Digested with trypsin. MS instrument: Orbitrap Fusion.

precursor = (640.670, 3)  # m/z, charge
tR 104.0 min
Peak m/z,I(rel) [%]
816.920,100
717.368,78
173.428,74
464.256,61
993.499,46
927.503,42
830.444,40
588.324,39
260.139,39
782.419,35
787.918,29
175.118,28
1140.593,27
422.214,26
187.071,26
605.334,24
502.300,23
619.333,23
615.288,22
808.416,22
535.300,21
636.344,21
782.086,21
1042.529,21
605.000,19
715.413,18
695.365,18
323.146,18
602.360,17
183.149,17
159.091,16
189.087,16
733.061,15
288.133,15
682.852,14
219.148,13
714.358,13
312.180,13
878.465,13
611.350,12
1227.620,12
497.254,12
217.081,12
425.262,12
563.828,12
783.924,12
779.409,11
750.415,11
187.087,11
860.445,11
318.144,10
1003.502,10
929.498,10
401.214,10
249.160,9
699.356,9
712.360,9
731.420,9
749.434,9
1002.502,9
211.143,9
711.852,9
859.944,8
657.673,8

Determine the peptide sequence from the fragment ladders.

Precursor neutral mass is 1918.988 Da (m/z 640.670, charge state 3+).

For the y series, read from the C-terminus and start from water plus a proton (19.018):
y1 175.118: +156.100 = R
y2 312.180: +137.062 = H
y3 425.262: +113.082 = L/I
y4 588.324: +163.062 = Y
y5 717.368: +129.044 = E
y6 830.444: +113.076 = L/I
y7 927.503: +97.059 = P
y8 1042.529: +115.026 = D
Between the last y ion and the whole peptide (MH+): 877.47 = an open gap

b ions, from the N-terminus, starting at a proton (1.007):
b? 323.146: +322.139 = an open gap
b? 422.214: +99.068 = V
b? 535.300: +113.086 = L/I
b? 636.344: +101.044 = T
b? 749.434: +113.090 = L/I
b? 878.465: +129.031 = E
b? 993.499: +115.034 = D

Sequence with mass gaps: (322.139 Da)VLTLEDPLEYLHR. I and L are not distinguished.

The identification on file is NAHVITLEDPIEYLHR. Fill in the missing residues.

322.139 Da is NAH, whose residues add up to 322.139.
Total: 1918.990 Da calculated, 1918.988 Da from the precursor.

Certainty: very high, 99%
Fragment matches: 175.12 (y1), 312.18 (y2), 425.26 (y3), 588.32 (y4), 717.37 (y5), 830.44 (y6), 927.50 (y7), 464.26 (y7^2), 1042.53 (y8), 323.15 (b3), 422.21 (b4), 535.30 (b5), 636.34 (b6), 749.43 (b7), 878.47 (b8), 993.50 (b9), 497.25 (b9^2), 699.36 (y5-18), 731.42 (b7-18)